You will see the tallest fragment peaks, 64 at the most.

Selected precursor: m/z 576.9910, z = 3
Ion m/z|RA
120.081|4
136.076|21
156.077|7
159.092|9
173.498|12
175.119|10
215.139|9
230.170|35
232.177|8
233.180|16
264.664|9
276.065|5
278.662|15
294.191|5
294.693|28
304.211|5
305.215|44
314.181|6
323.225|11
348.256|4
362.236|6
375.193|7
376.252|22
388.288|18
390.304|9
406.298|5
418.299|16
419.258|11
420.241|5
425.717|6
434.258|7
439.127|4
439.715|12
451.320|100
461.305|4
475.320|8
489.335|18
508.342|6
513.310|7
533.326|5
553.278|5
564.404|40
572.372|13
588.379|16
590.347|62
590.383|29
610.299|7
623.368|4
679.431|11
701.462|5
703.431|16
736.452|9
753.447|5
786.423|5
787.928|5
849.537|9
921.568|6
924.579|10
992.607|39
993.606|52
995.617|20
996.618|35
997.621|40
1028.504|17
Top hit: [TMTpro]-ALTYC[Carbamidomethyl]DLHK[TMTpro], 99%
Modifications: a TMTpro tag on the N-terminus, carbamidomethylation on C5 and a TMTpro tag on K9
Precursor error: -0.8 ppm
Share of listed intensity explained: 33%
Bonds covered: 7 of 8
Precursor neutral mass: 1727.951 Da
Order not shown by the fragments: C5-D6
Assigned peaks: 136.076: Y immonium | 294.693: y2++ | 305.215: cleaved tag | 348.256: a1 | 376.252: b1 | 439.127: internal-YC[Carbamidomethyl]D | 451.320: y1 | 489.335: b2 | 572.372: b3-H2O | 588.379: y2 | 590.383: b3 | 701.462: y3 | 753.447: b4 | 1028.504: b6

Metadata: The material is from Rattus norvegicus. Conditions of this sample: material: whole brain. For digestion, trypsin was used. Fragment spectra were generated by HCD and measured on Orbitrap Fusion.